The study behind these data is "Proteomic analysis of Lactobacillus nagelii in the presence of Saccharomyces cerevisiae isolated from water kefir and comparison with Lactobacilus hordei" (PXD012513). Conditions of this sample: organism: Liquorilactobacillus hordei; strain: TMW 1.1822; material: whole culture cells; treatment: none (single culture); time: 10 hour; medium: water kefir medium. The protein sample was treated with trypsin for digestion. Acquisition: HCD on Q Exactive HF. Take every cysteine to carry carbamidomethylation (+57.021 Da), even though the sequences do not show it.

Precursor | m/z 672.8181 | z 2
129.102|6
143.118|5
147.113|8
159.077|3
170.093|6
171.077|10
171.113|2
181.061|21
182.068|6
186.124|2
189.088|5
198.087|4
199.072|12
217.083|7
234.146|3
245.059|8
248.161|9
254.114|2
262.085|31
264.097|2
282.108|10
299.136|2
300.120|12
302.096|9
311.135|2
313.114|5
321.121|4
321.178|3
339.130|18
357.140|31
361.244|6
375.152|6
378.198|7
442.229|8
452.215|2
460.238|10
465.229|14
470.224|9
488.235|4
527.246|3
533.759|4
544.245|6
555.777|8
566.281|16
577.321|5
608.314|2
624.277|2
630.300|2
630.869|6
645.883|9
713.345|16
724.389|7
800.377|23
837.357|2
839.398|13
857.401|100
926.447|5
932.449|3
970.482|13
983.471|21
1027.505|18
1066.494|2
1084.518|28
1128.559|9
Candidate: ESTGLGSFTSGSSK, probability 99%
Molecular formula: C55H89N15O24; Theoretical neutral mass: 1343.6205 Da; Explained intensity: 57%; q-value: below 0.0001; Species: Liquorilactobacillus hordei; Neutral mass: 1343.622 Da; Order not fixed by the main ion series: E1-S2
Annotation: 857.401 = y9 | 357.140 = b4-H2O | 800.377 = y8 | 1027.505 = y11 | 566.281 = y6 | 713.345 = y7 | 465.229 = y5 | 970.482 = y10 | 839.398 = y9-H2O | 199.072 = b2-H2O | 300.120 = b3-H2O | 460.238 = a5 | 1128.559 = y12 | 470.224 = b5-H2O | 555.777 = y12-H2O++ | 147.113 = y1 | 378.198 = y4 | 217.083 = b2 | 375.152 = b4 | 129.102 = y1-H2O | 143.118 = internal-GL-CO | 189.088 = a2 | 488.235 = b5 | 159.077 = internal-TG | 527.246 = b6-H2O | 234.146 = y2 | 321.178 = y3 | 171.113 = internal-GL
Probable second peptide in the scan: NM[Oxidation]TGSDFSEITK (2+), giving 248.161 = y2 | 262.085 = b2 | 361.244 = y3 | 577.321 = y5 | 724.389 = y6 | 926.447 = y8 | 983.471 = y9 | 1084.518 = y10